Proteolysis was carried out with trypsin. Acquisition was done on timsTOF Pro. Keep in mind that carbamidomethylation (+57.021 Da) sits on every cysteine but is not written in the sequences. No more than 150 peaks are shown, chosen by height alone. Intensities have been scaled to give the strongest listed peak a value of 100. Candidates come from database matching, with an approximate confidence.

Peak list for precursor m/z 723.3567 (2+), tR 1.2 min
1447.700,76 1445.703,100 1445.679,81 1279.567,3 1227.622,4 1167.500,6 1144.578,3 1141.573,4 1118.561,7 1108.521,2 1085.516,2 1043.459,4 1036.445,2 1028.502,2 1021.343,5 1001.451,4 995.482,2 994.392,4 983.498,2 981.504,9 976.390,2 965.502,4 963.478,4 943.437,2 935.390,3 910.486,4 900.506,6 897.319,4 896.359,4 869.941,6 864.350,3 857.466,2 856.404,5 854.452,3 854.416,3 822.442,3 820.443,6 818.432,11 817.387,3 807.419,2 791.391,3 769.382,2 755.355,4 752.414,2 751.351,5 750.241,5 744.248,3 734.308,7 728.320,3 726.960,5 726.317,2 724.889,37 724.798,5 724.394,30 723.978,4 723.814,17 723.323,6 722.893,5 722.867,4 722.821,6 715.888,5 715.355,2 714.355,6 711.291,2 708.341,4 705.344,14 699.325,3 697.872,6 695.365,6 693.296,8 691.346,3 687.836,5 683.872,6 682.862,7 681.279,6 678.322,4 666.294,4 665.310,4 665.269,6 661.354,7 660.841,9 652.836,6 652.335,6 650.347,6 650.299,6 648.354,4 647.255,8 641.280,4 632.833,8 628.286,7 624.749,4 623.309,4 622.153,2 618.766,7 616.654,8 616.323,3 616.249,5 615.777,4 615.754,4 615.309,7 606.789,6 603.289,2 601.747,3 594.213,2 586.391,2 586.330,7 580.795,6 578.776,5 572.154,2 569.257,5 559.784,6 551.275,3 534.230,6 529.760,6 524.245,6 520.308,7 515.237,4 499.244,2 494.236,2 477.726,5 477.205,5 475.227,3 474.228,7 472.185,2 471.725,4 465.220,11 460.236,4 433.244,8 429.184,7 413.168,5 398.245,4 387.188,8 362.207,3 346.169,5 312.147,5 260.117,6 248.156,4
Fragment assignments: 1445.703 [precursor] | 705.344 [y7] | 465.220 [b4] | 818.432 [y8] | 981.504 [y9] | 433.244 [y4] | 628.286 [b5] | 615.309 [y11-NH3++] | 1118.561 [y10] | 559.784 [y10++] | 650.299 [b12++] | 714.355 [precursor-H2O++] | 687.836 [y12++] | 248.156 [y2] | 963.478 [y9-H2O] | 471.725 [b8++] | 362.207 [y3] | 551.275 [y10-NH3++] | 995.482 [b9-H2O]
Leading candidate: AQQHYLNSAANTK 0.90
Modified residues: none
Chemical formula: C61H96N20O21
Monoisotopic mass: 1444.7059 Da
Explained intensity: 23%
Backbone bonds with an ion: 10 of 12
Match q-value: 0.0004
Precursor neutral mass: 1444.699 Da
Order not fixed by the main ion series: N7-S8